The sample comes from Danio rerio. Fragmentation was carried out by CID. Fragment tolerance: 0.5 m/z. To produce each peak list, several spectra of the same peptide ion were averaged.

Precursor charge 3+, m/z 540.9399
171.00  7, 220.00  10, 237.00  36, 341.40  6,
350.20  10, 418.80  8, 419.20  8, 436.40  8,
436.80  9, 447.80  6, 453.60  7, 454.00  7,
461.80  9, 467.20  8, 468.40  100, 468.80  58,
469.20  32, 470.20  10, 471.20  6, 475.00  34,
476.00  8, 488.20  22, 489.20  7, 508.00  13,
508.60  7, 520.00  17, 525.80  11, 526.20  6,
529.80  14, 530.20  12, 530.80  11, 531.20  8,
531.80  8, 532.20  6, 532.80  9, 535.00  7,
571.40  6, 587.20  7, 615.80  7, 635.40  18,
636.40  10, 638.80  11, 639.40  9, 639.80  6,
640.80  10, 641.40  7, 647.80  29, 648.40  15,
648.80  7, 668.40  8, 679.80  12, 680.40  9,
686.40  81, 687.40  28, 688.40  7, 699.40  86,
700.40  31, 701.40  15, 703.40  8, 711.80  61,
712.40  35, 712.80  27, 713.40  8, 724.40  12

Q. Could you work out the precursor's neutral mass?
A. Using (m/z − 1.00728) × 3, the mass is 1619.798 Da.

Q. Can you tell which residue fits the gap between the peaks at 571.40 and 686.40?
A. Here the gap is 115.00, a match for aspartate (D) with its residue mass of 115.03.

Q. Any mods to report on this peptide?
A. Yes, this peptide has oxidation on M10.

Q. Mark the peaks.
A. {"y6": 699.40, "y6 2+": 350.20, "y7 2+": 418.80, "y8 2+": 468.40, "y9 2+": 525.80, "y11 2+": 647.80, "y12 2+": 711.80, "y12 3+": 475.00, "b5": 571.40, "b6": 686.40, "b8 2+": 461.80, "b11 2+": 640.80, "b6-H2O": 668.40, "b12-H2O 2+": 680.40, "b6 isotope": 687.40, "y6 isotope": 700.40}

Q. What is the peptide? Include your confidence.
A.
  VVKEDDVHPM(ox)NPPK (prob. 0.99)

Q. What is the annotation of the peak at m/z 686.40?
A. That's b6 at m/z 686.40, in other words the first 6 residues (VVKEDD), charge 1+.

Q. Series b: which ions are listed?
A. b5, b6, b8 and b11.

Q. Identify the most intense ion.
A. mz=468.40; ion=y8 2+; description=the last 8 residues (VHPMNPPK), charge 2+